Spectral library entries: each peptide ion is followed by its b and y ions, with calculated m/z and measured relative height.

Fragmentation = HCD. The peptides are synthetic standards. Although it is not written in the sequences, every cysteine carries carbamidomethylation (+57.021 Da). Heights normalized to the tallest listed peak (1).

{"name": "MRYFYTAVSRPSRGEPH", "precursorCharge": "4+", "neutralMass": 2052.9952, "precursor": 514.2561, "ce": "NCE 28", "ms2": [[156.077,1.000,"y1"],[253.130,0.382,"y2"],[288.149,0.028,"b2"],[298.151,0.015,"y5++"],[374.532,0.033,"y10+++"],[398.211,0.084,"y11+++"],[431.699,0.043,"b6++"],[431.893,0.087,"y12+++"],[451.212,0.033,"b3"],[486.248,0.040,"y13+++"],[511.760,0.099,"y9++"],[558.284,0.028,"b14+++"],[561.294,0.204,"y10++"],[596.813,0.444,"y11++"],[598.281,0.255,"b4"],[601.298,0.979,"b15+++"],[633.649,0.385,"b16+++"],[647.337,0.409,"y12++"],[728.868,0.076,"y13++"],[761.344,0.128,"b5"],[862.392,0.023,"b6"],[933.429,0.027,"b7"]]}

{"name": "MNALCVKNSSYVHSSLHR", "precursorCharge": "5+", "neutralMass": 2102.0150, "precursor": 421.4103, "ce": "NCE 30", "ms2": [[175.119,0.344,"y1"],[246.091,0.101,"b2"],[246.133,0.021,"y6+++"],[300.167,0.028,"y5++"],[312.178,0.130,"y2"],[317.128,0.033,"b3"],[368.696,0.498,"y6++"],[418.230,0.103,"y7++"],[472.244,0.035,"y12+++"],[499.762,0.109,"y8++"],[512.294,0.210,"y4"],[543.278,0.112,"y9++"],[558.611,0.317,"y14+++"],[586.794,0.120,"y10++"],[596.305,0.108,"y15+++"],[599.326,1.000,"y5"],[643.815,0.217,"y11++"],[707.863,0.162,"y12++"],[736.385,0.382,"y6"],[835.453,0.088,"y7"],[998.517,0.032,"y8"]]}

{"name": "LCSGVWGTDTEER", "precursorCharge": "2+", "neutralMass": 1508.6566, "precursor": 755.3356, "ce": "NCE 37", "ms2": [[175.119,0.306,"y1"],[274.122,0.291,"b2"],[304.162,0.333,"y2"],[361.154,0.033,"b3"],[418.175,0.064,"b4"],[433.204,0.039,"y3"],[534.252,0.578,"y4"],[649.279,0.108,"y5"],[703.323,0.017,"b6"],[750.326,0.113,"y6"],[760.345,0.005,"b7"],[807.348,0.706,"y7"],[976.419,0.090,"b9"],[993.427,1.000,"y8"],[1092.496,0.117,"y9"],[1149.517,0.209,"y10"],[1236.549,0.521,"y11"],[1396.580,0.042,"y12"]]}

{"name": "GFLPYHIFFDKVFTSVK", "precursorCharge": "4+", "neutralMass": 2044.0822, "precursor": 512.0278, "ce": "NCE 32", "ms2": [[147.113,0.405,"y1"],[205.097,0.494,"b2"],[246.181,0.097,"y2"],[291.168,0.023,"y5++"],[318.181,0.105,"b3"],[333.213,0.120,"y3"],[404.750,0.088,"y7++"],[434.261,0.173,"y4"],[489.938,0.115,"y12+++"],[535.798,0.083,"y9++"],[544.292,0.101,"y13+++"],[576.643,1.000,"y14+++"],[581.329,0.486,"y5"],[609.332,0.172,"y10++"],[614.338,0.206,"y15+++"],[665.874,0.171,"y11++"],[680.398,0.310,"y6"],[734.403,0.514,"y12++"],[806.422,0.048,"b13++"],[808.493,0.065,"y7"],[815.935,0.204,"y13++"],[864.461,0.122,"y14++"],[923.520,0.043,"y8"],[1070.588,0.069,"y9"],[1217.656,0.135,"y10"],[1330.741,0.038,"y11"]]}

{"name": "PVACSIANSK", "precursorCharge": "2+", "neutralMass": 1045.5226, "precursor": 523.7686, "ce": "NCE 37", "ms2": [[147.113,0.189,"y1"],[197.128,0.940,"b2"],[234.145,0.347,"y2"],[268.166,0.340,"b3"],[348.188,0.521,"y3"],[390.189,0.018,"y7++"],[419.225,0.685,"y4"],[428.196,0.080,"b4"],[475.242,0.043,"y9++"],[532.309,0.163,"y5"],[619.341,0.352,"y6"],[628.312,0.033,"b6"],[699.349,0.044,"b7"],[779.372,0.283,"y7"],[850.409,1.000,"y8"],[949.477,0.274,"y9"]]}

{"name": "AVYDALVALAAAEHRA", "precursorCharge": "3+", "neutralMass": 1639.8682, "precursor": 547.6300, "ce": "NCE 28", "ms2": [[171.113,0.217,"b2"],[327.670,0.006,"y6++"],[334.176,0.016,"b3"],[363.188,0.016,"y7++"],[419.730,0.017,"y8++"],[449.203,0.027,"b4"],[455.249,0.067,"y9++"],[504.783,0.104,"y10++"],[520.240,0.011,"b5"],[561.325,0.092,"y11++"],[583.295,0.038,"y5"],[596.844,0.185,"y12++"],[633.324,0.038,"b6"],[654.357,0.356,"y13++"],[725.369,0.151,"y7"],[732.393,0.005,"b7"],[735.889,1.000,"y14++"],[785.423,0.025,"y15++"],[803.430,0.004,"b8"],[838.453,0.094,"y8"],[909.490,0.171,"y9"],[1008.559,0.058,"y10"],[1121.643,0.005,"y11"],[1192.680,0.005,"y12"]]}

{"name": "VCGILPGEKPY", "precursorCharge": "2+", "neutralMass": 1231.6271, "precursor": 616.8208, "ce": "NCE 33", "ms2": [[182.081,0.023,"y1"],[260.106,0.394,"b2"],[279.134,0.299,"y2"],[297.150,0.020,"y5++"],[317.128,0.590,"b3"],[345.676,0.033,"y6++"],[402.219,0.311,"y7++"],[407.229,0.164,"y3"],[430.212,0.225,"b4"],[536.271,0.019,"y4"],[543.296,0.035,"b5"],[593.293,0.047,"y5"],[640.349,0.005,"b6"],[690.346,1.000,"y6"],[803.430,0.317,"y7"],[826.413,0.007,"b8"],[916.514,0.021,"y8"],[973.535,0.210,"y9"],[1133.566,0.031,"y10"]]}

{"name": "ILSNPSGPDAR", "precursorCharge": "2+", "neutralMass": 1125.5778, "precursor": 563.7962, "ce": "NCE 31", "ms2": [[175.119,0.030,"y1"],[227.175,0.358,"b2"],[246.156,0.300,"y2"],[301.648,0.003,"y6++"],[314.207,0.076,"b3"],[350.175,0.377,"y7++"],[361.183,0.006,"y3"],[407.196,0.043,"y8++"],[428.250,0.034,"b4"],[450.712,0.006,"y9++"],[458.236,0.051,"y4"],[507.254,0.013,"y10++"],[515.257,0.129,"y5"],[525.303,0.004,"b5"],[602.289,0.134,"y6"],[669.357,0.005,"b7"],[699.342,1.000,"y7"],[813.385,0.166,"y8"],[881.436,0.006,"b9"],[900.417,0.820,"y9"],[1013.501,0.081,"y10"]]}

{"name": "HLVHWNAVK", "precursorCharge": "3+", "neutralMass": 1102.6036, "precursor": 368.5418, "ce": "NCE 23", "ms2": [[147.113,0.231,"y1"],[244.142,0.202,"b4++"],[246.181,0.058,"y2"],[251.150,0.132,"b2"],[309.174,0.051,"y5++"],[317.218,0.058,"y3"],[337.182,0.094,"b5++"],[350.219,0.155,"b3"],[377.703,0.115,"y6++"],[394.204,0.601,"b6++"],[427.238,0.085,"y7++"],[429.722,1.000,"b7++"],[431.261,0.212,"y4"],[479.256,0.078,"b8++"],[483.780,0.099,"y8++"],[487.278,0.253,"b4"],[617.341,0.266,"y5"],[673.357,0.018,"b5"],[754.399,0.034,"y6"],[787.400,0.014,"b6"],[858.437,0.076,"b7"]]}

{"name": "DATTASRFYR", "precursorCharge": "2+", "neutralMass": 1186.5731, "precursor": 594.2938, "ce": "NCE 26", "ms2": [[175.119,0.127,"y1"],[187.071,0.048,"b2"],[288.119,0.037,"b3"],[338.182,0.017,"y2"],[400.214,0.009,"y6++"],[450.738,0.013,"y7++"],[485.251,0.030,"y3"],[501.262,0.047,"y8++"],[536.780,1.000,"y9++"],[900.469,0.011,"y7"],[1013.469,0.082,"b9"]]}